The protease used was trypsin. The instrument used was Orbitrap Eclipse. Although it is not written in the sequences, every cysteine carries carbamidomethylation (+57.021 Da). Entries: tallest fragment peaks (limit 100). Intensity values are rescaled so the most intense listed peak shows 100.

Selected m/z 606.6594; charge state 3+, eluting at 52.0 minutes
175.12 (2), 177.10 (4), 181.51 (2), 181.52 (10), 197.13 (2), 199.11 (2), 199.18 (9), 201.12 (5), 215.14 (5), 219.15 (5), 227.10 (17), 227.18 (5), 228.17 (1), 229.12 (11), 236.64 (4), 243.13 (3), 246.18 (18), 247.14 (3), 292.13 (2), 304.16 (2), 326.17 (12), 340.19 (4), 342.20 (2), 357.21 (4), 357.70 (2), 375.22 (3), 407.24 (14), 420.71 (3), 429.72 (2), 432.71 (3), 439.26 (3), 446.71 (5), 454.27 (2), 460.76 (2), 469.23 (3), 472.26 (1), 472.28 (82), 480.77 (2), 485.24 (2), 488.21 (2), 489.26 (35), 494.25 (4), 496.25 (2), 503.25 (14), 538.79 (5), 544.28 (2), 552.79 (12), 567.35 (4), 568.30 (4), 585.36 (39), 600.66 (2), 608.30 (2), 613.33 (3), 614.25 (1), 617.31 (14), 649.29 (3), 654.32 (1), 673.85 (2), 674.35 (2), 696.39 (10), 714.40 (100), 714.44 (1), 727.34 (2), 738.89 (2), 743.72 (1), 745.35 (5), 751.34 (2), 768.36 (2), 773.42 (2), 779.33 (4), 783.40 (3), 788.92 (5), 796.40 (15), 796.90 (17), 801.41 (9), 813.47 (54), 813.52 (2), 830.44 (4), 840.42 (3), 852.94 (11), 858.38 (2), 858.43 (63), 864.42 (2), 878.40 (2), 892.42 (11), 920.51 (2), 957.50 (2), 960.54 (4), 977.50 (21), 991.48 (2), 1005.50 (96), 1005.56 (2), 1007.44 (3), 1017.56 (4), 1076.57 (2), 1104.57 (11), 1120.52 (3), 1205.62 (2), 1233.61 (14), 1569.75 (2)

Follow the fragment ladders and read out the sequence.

A precursor at m/z 606.6594 with charge 3+ means a neutral mass of 1816.956 Da.

y ions in order from the C-terminus, measured from water plus a proton (19.018):
y2 246.18: +227.16 = a gap, perhaps K + V
y3 375.22: +129.04 = E
y4 472.28: +97.06 = P
y5 585.36: +113.08 = L/I
y6 714.40: +129.04 = E
y7 813.47: +99.07 = V
y8 960.54: +147.07 = F
y9 1017.56: +57.02 = G
Whole peptide (MH+) minus the last y ion: 800.40 = a stretch that the mass alone does not identify

b series from the N-terminal end, starting value H+ (1.007):
b2 227.18: +226.17 = a gap consistent with L/I + L/I
b3 342.20: +115.02 = D
b5 613.33: +271.13 = a gap, perhaps D + R
b7 801.41: +188.08 = a gap, perhaps G + M, or S + T
b8 858.43: +57.02 = G
b9 1005.50: +147.07 = F
b10 1104.57: +99.07 = V
b11 1233.61: +129.04 = E

Partial sequence: <226.17>D<271.13><188.08>GFVELPE<227.16>. Mass does not tell L from I, so L stands for either.

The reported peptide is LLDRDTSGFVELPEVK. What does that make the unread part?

226.17: LL, 226.168 by calculation
271.13: RD, 271.128 by calculation
188.08: TS, 188.080 by calculation
227.16: VK, 227.163 by calculation
Its calculated mass is 1816.957 Da, and the precursor gives 1816.956.

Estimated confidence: 0.99
Peak labels:
y2: 246.18
y3: 375.22
y4: 472.28
y4++: 236.64
y5: 585.36
y6: 714.40
y6++: 357.70
y7: 813.47
y7++: 407.24
y8: 960.54
y8++: 480.77
y9: 1017.56
y13++: 738.89
y14++: 796.40
y15++: 852.94
b2: 227.18
b3: 342.20
b5: 613.33
b7: 801.41
b8: 858.43
b8++: 429.72
b9: 1005.50
b9++: 503.25
b10: 1104.57
b10++: 552.79
b11: 1233.61
b11++: 617.31
b12++: 673.85
y2-H2O: 228.17
y3-H2O: 357.21
y4-H2O: 454.27
y5-H2O: 567.35
y6-H2O: 696.39
y8-NH3++: 472.26
b7-H2O: 783.40
b8-H2O: 840.42
b8-H2O++: 420.71
b9-H2O++: 494.25
b11-H2O++: 608.30
a2: 199.18
a7: 773.42
a8: 830.44
a9: 977.50
a10: 1076.57
a11: 1205.62
prec-H2O+++: 600.66
int PE-CO: 199.11
int LD-CO: 201.12
int EL-CO: 215.14
int FV-CO: 219.15
int PE: 227.10
int LD: 229.12
int EL: 243.13
int FV: 247.14
int SGF: 292.13
int GFV: 304.16
int PEV: 326.17
int ELP: 340.19
int VELP: 439.26
int ELPE: 469.23
int DRDT: 488.21
b12++ M+1: 674.35
y14++ M+1: 796.90